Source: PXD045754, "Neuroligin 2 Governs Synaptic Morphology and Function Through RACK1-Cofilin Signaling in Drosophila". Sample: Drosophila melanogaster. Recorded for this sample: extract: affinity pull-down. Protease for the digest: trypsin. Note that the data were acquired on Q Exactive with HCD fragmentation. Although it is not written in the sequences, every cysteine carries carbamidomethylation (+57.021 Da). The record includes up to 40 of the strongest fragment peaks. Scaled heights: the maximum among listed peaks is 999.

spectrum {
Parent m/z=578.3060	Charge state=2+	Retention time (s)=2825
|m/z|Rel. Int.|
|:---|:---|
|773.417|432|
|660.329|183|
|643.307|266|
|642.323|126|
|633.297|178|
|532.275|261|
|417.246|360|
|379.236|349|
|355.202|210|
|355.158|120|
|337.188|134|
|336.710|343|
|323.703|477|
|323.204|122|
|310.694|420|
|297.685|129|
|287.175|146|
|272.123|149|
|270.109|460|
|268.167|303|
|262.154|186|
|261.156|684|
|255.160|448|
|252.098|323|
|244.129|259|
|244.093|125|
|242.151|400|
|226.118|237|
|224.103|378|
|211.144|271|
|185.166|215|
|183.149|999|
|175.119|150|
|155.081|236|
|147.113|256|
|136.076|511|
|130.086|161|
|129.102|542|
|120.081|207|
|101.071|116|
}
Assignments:
147.113: y1 +K
261.156: y2 +N
417.246: y4 +GV
532.275: y5 +D
660.329: y6 +Q
773.417: y7 +L
270.109: b3 +DGP
129.102: y1-18
130.086: y1-17
244.129: y2-17
642.323: y6-18
643.307: y6-17
252.098: b3-18
268.167: int(GPI)
272.123: int(DGV)
101.071: imm Q
Putative peptide: DGPILQDGVNK [near certain]
Modifications: none
Calculated monoisotopic mass: 1154.5932 Da
Precursor mass error: +3.7 ppm
Matched intensity: 41%
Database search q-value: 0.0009
Protein: Succinate dehydrogenase [ubiquinone] flavoprotein subunit, mitochondrial (SdhA, Q94523)
Protein positions: 526-536
Neutral mass: 1154.597 Da
Residues the ladder does not order: D1-P3, G8-V9